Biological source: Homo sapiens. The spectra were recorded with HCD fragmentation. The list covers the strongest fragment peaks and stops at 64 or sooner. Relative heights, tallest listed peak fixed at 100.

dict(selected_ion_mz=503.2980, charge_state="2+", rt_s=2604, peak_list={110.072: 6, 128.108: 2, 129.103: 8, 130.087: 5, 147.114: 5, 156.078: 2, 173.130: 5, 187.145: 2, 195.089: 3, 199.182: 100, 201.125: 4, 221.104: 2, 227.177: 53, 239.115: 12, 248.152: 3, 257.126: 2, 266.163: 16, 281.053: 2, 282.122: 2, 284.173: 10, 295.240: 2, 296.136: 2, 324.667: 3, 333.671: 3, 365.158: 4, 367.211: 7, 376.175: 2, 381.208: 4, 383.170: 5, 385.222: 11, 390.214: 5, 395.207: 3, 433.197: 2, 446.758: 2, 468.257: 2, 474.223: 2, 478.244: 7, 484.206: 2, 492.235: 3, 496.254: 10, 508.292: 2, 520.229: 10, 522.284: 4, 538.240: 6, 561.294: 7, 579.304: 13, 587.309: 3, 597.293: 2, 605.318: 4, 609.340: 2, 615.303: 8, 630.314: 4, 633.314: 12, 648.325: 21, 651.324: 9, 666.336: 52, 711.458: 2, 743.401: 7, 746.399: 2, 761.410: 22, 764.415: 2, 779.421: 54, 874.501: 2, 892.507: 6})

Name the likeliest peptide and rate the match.
ILISGHTHK
Est. probability: 99%

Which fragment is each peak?
199.182 a2, 779.421 y7, 227.177 b2, 666.336 y6, 761.410 y7-H2O, 648.325 y6-H2O, 266.163 y2-H2O, 579.304 y5, 239.115 HT internal, 385.222 y3, 284.173 y2, 129.103 y1-H2O, 367.211 y3-H2O, 561.294 y5-H2O, 110.072 imm H, 892.507 y8, 383.170 SGHT internal, 130.087 y1-NH3, 173.130 IS-CO internal, 147.114 y1, 390.214 y7^2+, 522.284 y4, 201.125 IS internal, 381.208 y7-H2O^2+, 395.207 ISGH internal, 333.671 y6^2+, 324.667 y6-H2O^2+, 195.089 GH internal, 282.122 SGH internal, 446.758 y8^2+, 433.197 GHTH internal, 221.104 HT-H2O internal, 874.501 y8-H2O, 296.136 GHT internal, 376.175 HTH internal

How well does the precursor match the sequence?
+4.7 ppm, based on a calculated m/z of 503.2956.